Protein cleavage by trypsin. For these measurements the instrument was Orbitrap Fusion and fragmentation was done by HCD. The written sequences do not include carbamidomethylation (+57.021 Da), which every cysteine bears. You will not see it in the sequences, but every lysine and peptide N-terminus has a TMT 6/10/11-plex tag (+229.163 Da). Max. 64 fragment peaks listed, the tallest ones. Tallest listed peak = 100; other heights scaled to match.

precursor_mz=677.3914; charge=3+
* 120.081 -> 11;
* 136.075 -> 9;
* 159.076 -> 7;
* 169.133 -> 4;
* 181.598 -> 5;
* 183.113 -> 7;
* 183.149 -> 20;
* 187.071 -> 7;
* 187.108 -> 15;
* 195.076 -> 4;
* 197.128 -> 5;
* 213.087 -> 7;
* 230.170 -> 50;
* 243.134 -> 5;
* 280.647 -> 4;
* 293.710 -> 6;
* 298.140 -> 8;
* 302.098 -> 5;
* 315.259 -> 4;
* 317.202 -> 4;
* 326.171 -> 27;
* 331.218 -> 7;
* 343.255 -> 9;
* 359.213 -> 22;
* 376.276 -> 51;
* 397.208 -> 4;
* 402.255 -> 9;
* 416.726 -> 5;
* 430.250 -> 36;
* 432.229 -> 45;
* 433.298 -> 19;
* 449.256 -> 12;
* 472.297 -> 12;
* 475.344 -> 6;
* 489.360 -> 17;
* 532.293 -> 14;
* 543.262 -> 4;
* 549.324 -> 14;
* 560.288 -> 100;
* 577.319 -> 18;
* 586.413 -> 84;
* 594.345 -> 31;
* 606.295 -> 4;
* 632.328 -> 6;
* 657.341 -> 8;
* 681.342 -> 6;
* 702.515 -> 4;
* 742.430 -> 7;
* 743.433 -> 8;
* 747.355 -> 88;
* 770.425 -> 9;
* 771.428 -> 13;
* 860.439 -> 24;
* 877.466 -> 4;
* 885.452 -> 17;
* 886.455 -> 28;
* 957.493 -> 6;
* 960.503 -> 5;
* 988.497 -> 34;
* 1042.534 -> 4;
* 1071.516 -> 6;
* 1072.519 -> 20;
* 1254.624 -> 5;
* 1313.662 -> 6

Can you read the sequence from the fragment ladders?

Precursor (3+) at m/z 677.3914: neutral mass 2029.152 Da.

The y ions, taken from the C-terminus, build up from water plus a proton (19.018):
y1 376.276: +357.258 = K(+229.16)
y2 489.360: +113.084 = L/I
y3 586.413: +97.053 = P
Last y -> MH+ (whole peptide): 1443.75 = a gap that this step does not resolve

b ions, from the N-terminus, starting at a proton (1.007):
b1 343.255: +342.248 = L/I with the terminal +229.16
b2 472.297: +129.042 = E
b3 632.328: +160.031 = C(+57.02)
b4 747.355: +115.027 = D
b5 860.439: +113.084 = L/I
b6 988.497: +128.058 = Q

The complement of y 586.413 lies 456.26 from b 988.497: a gap that this step does not resolve

Combined: LECDLQ(456.26 Da)PLK. These steps give only the mass of each gap. L stands for leucine or isoleucine, which have the same mass.

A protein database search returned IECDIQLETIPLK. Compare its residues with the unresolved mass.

456.26 = LETI (calculated 456.258)
Total: 2029.154 Da calculated, 2029.152 Da from the precursor.

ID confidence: 0.99
Annotation:
whole tag: 230.170
y3²⁺: 293.710
a1: 315.259
b1: 343.255
y1: 376.276
b2: 472.297
y2: 489.360
y3: 586.413
b3: 632.328
b4: 747.355
y11-NH3²⁺: 771.428
b5: 860.439
a6: 960.503
b6: 988.497
b9-H2O: 1313.662